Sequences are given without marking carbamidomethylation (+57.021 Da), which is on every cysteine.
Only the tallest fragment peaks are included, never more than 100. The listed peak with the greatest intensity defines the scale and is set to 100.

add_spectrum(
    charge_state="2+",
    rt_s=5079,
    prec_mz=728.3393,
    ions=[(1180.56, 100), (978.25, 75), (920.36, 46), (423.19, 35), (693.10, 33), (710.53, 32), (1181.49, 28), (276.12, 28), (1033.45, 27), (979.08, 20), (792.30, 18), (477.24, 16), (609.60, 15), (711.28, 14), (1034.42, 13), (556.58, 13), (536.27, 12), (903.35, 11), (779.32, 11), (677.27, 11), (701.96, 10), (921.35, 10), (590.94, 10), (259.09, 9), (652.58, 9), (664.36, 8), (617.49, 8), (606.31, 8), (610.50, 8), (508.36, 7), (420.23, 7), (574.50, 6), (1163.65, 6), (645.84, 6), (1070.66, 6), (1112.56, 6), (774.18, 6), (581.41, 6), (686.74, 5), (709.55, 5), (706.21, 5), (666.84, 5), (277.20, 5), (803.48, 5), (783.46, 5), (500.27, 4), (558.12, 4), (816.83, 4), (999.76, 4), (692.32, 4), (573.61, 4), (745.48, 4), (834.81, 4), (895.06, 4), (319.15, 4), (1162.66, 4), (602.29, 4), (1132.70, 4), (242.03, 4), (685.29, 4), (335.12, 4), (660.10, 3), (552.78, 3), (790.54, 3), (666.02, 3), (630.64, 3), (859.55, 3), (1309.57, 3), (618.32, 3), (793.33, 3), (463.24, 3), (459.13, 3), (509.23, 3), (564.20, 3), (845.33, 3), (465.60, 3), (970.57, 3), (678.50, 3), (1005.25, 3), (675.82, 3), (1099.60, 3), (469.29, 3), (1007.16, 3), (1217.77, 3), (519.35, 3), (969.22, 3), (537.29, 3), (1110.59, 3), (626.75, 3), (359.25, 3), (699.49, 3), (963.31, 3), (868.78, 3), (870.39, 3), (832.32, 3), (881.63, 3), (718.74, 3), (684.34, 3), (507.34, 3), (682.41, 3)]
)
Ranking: {"FQFIQDAEGTGDK": "99%"}
Modified residues: none | Molecular formula: C64H94N16O23 | Calculated monoisotopic mass: 1454.6678 Da | Bond coverage: 10 of 12
Fragment ions: 319.15 is y3+ | 420.23 is y4+ | 477.24 is y5+ | 606.31 is y6+ | 677.27 is y7+ | 792.30 is y8+ | 920.36 is y9+ | 1033.45 is y10+ | 1180.56 is y11+ | 590.94 is y11++ | 276.12 is b2+ | 423.19 is b3+ | 536.27 is b4+ | 664.36 is b5+ | 779.32 is b6+ | 1309.57 is b12+ | 903.35 is y9-NH3+ | 259.09 is b2-NH3+ | 832.32 is b7-H2O+ | 537.29 is b4+ M+1 | 793.33 is y8+ M+1 | 921.35 is y9+ M+1 | 1034.42 is y10+ M+1 | 1181.49 is y11+ M+1

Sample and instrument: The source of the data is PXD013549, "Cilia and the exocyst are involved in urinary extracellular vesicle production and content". Organism: Canis lupus familiaris. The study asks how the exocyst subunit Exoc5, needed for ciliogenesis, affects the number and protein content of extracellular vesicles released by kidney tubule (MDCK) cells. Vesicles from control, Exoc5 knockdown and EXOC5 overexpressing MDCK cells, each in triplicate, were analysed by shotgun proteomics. The sample: strain: MDCK; material: extracellular vesicles from conditioned medium; medium: MEM with 5% exosome-depleted FBS; extract: ultracentrifugation pellet, tryptic digest. Proteins were proteolysed with trypsin. What were the spectra measured on? LTQ Orbitrap Elite. Low-resolution MS/MS; allow 0.5 m/z on fragment masses.